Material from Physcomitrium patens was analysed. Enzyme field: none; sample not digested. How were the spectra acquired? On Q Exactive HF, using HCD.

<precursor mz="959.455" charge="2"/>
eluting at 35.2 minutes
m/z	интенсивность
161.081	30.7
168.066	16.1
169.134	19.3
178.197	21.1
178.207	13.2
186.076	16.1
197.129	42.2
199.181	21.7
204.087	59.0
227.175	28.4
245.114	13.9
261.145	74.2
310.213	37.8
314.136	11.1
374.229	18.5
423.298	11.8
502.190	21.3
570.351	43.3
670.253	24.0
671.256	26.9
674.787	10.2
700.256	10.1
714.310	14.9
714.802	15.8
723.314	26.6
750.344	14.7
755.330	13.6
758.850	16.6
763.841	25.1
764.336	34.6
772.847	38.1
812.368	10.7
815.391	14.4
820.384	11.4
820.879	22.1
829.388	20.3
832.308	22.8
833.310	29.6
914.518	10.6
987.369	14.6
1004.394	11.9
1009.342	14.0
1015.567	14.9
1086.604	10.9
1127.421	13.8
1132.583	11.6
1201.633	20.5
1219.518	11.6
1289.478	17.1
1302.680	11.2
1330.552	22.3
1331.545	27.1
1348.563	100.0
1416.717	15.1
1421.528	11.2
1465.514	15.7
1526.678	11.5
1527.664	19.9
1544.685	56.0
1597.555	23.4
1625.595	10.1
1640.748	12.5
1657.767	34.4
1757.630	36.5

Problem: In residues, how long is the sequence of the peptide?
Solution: 18 residues in total.

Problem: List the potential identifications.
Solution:
1. ASNNDNTDATKSEPVILE 99%

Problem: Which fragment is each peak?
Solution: {"169.134": "int PV-28", "197.129": "int PV", "199.181": "int IL-28", "227.175": "int IL", "261.145": "y2", "310.213": "int PVI", "314.136": "int SEP", "374.229": "y3", "423.298": "int PVIL", "502.190": "b5", "570.351": "y5", "674.787": "b13(2+)", "700.256": "b7-17", "714.310": "b14-18(2+)", "714.802": "b14-17(2+)", "723.314": "b14(2+)", "763.841": "b15-18(2+)", "764.336": "b15-17(2+)", "772.847": "b15(2+)", "820.384": "b16-18(2+)", "820.879": "b16-17(2+)", "829.388": "b16(2+)", "832.308": "b8", "914.518": "y8", "987.369": "b10-17", "1004.394": "b10", "1015.567": "y9", "1086.604": "y10", "1201.633": "y11", "1219.518": "b12", "1302.680": "y12", "1330.552": "b13-18", "1331.545": "b13-17", "1348.563": "b13", "1416.717": "y13", "1526.678": "b15-18", "1527.664": "b15-17", "1544.685": "b15", "1640.748": "b16-17", "1657.767": "b16"}

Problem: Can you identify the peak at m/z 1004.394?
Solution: m/z 1004.394 is b10: the first 10 residues (ASNNDNTDAT), charge 1+.

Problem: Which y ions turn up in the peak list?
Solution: y2, y3, y5, y8, y9, y10, y11, y12 and y13.

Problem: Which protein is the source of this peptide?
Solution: indole-3-glycerol-phosphate synthase (LOC112288009, A0A2K1K0H2), residues 72 to 89.

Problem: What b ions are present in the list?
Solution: b5, b8, b10, b12, b13, b14, b15 and b16.